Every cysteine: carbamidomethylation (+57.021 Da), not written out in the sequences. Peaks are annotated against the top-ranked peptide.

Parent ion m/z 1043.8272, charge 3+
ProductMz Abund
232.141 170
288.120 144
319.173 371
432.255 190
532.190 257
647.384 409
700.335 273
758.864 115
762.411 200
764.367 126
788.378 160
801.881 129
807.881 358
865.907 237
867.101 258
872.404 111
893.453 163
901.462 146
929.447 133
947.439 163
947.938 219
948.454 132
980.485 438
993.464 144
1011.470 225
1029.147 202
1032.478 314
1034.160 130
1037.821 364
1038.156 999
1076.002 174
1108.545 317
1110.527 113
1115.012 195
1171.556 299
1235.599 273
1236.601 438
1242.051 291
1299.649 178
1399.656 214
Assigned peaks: 232.141 y2, 288.120 b3, 319.173 y3, 432.255 y4, 532.190 b5, 647.384 y6, 700.335 y12^2+, 762.411 y7, 764.367 y13^2+, 788.378 b7, 801.881 b14^2+, 807.881 y14^2+, 865.907 b15^2+, 872.404 y15^2+, 893.453 y8, 901.462 b8, 947.439 b16^2+, 947.938 b16^2+ isotope, 980.485 y9, 993.464 y17^2+, 1011.470 b17^2+, 1037.821 parent-H2O^3+, 1038.156 parent-NH3^3+, 1108.545 y10, 1115.012 y19^2+, 1171.556 y20^2+, 1235.599 y21^2+, 1236.601 y11, 1242.051 b21^2+, 1299.649 y22^2+, 1399.656 y12
ID: TGEEDKKINEELESQYQQSMDSKLSGR (confident)
Mods: none
Share of listed intensity explained: 84%
Bond coverage: 19 of 26
Measured neutral mass: 3128.460 Da
Residues the ladder does not order: T1-E3, E4-D5, N9-E10, E11-L12, S22-K23, G26-R27

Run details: Species: Homo sapiens. The sample: strain: K562; material: cytoplasmic fraction; extract: total protein; method: nanoLC-MS/MS Q Exactive Plus, data-dependent. Proteins were digested with trypsin. Peptides were fragmented with HCD.